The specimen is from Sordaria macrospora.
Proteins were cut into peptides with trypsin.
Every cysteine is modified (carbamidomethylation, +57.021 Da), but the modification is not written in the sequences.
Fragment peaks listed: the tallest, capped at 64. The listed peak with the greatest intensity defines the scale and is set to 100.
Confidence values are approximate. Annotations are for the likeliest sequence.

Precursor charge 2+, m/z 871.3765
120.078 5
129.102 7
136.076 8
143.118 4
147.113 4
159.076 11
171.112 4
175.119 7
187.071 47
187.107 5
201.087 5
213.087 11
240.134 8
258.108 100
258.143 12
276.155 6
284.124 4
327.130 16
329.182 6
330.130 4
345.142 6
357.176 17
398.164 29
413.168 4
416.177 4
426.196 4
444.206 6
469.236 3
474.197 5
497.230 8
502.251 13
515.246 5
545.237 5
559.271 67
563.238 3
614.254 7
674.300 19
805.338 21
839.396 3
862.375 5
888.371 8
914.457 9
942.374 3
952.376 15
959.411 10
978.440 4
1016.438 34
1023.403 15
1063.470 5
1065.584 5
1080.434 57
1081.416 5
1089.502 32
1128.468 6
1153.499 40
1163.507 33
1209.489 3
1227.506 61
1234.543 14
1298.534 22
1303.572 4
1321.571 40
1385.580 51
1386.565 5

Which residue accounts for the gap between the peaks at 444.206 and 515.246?
The match is alanine (A): gap 71.040, residue mass 71.037.

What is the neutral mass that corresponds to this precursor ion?
Applying (m/z − 1.00728) × 2 yields 1740.738 Da.

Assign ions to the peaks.
147.11: y1, 276.16: y2, 502.25: y4, 559.27: y5, 674.30: y6, 805.34: y7, 952.38: y8, 1023.40: y9, 1080.43: y10, 1227.51: y11, 614.25: y11(2+), 1298.53: y12, 1385.58: y13, 187.07: b2, 258.11: b3, 357.18: b4, 444.21: b5, 515.25: b6, 129.10: y1-18, 258.14: y2-18, 888.37: y8-64, 959.41: y9-64, 1016.44: y10-64, 1163.51: y11-64, 1209.49: y11-18, 1234.54: y12-64, 1321.57: y13-64, 426.20: b5-18, 497.23: b6-18, 159.08: a2, 329.18: a4, 862.38: parent-18(2+), 143.12: internal AV-28, 171.11: internal AV, 187.11: internal VS, 284.12: internal GPE, 413.17: internal GPEE

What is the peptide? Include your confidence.
1) DAAVSAFGAM[+15.9949]MDGPEEK (confidence 98%)

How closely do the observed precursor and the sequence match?
From the calculated m/z, 871.3740, an error of +2.8 ppm follows.

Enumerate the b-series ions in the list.
b2, b3, b4, b5 and b6.